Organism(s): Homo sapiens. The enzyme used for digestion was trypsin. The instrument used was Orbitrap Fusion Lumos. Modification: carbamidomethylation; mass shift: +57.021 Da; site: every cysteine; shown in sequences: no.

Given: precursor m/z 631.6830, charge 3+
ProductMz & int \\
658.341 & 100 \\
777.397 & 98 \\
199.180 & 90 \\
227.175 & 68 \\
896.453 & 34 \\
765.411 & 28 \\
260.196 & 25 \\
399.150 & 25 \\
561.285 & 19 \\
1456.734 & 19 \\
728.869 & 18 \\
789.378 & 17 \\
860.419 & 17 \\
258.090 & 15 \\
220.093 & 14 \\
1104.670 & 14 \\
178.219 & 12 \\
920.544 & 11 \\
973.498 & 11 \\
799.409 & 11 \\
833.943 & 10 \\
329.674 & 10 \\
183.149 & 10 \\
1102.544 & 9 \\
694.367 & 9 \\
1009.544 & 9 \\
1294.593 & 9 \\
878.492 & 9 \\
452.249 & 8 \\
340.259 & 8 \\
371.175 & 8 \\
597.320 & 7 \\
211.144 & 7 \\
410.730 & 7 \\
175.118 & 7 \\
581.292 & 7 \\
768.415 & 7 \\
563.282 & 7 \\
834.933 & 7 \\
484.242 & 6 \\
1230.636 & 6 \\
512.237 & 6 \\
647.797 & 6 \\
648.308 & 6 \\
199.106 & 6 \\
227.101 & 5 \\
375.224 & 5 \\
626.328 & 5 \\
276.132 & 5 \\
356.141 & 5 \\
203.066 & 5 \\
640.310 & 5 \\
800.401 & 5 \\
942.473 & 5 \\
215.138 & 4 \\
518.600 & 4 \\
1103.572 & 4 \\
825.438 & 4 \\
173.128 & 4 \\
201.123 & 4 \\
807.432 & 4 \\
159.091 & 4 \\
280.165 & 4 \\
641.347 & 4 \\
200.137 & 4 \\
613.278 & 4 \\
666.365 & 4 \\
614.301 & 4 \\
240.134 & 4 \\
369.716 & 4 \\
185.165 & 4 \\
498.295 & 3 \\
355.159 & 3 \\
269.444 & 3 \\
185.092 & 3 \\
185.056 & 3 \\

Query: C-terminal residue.
Lysine, symbol K.

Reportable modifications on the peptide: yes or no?
Nope.

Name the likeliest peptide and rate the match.
IILPPEKELAMPGEDLK
Assignment confidence: 99%

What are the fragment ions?
260.196 = y2; 375.224 = y3; 561.285 = y5; 658.341 = y6; 329.674 = y6^2+; 789.378 = y7; 860.419 = y8; 973.498 = y9; 1102.544 = y10; 1230.636 = y11; 1456.734 = y13; 728.869 = y13^2+; 777.397 = y14^2+; 518.600 = y14^3+; 833.943 = y15^2+; 227.175 = b2; 340.259 = b3; 920.544 = b8; 1104.670 = b10; 199.180 = a2; 183.149 = internal-LP-28; 199.106 = internal-PE-28; 211.144 = internal-LP; 227.101 = internal-PE; 399.150 = internal-PGED; 452.249 = internal-PPEK; 484.242 = internal-PEKE; 512.237 = internal-PGEDL; 581.292 = internal-PPEKE; 597.320 = internal-PEKEL